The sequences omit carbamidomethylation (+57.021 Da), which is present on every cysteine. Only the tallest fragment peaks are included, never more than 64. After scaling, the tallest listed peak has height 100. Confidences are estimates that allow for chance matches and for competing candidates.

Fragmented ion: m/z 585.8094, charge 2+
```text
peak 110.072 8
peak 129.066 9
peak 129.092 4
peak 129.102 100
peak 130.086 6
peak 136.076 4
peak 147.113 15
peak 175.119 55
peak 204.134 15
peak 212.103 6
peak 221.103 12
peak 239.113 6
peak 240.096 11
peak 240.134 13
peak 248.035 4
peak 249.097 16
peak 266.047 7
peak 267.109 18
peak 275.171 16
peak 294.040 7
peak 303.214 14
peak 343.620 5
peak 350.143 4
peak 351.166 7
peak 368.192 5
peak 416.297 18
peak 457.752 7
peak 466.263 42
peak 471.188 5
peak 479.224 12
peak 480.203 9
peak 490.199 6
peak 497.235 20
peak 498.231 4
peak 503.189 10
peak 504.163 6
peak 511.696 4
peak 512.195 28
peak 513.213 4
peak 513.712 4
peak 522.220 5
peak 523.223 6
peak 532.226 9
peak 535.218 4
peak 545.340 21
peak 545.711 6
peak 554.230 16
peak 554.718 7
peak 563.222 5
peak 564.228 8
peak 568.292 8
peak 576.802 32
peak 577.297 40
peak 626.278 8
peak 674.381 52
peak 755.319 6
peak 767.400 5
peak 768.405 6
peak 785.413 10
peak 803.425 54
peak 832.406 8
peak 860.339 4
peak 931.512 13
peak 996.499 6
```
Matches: {"(pyro)-QQKEEELKR": "99%"}
PTMs: cyclisation to pyroglutamate on the N-terminus | Chemical formula: C49H83N15O18 | Theoretical neutral mass: 1169.6041 Da | Explained intensity: 49% | Observed mass: 1169.604 Da | Stretches of unproven order: Q1-Q2
Peaks accounted for: 175.119 y1 | 212.103 a2 | 240.096 b2 | 303.214 y2 | 351.166 b3-NH3 | 368.192 b3 | 416.297 y3 | 457.752 y7-NH3^2 | 466.263 y7^2 | 479.224 b4-H2O | 497.235 b4 | 545.340 y4 | 576.802 p-H2O^2 | 577.297 p-NH3^2 | 626.278 b5 | 674.381 y5 | 755.319 b6 | 785.413 y6-H2O | 803.425 y6 | 931.512 y7 | 996.499 b8

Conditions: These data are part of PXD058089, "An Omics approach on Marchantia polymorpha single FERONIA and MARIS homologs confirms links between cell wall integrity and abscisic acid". Biological source: Marchantia polymorpha. The digest was prepared with trypsin. Fragmentation: HCD; instrument: Q Exactive Plus.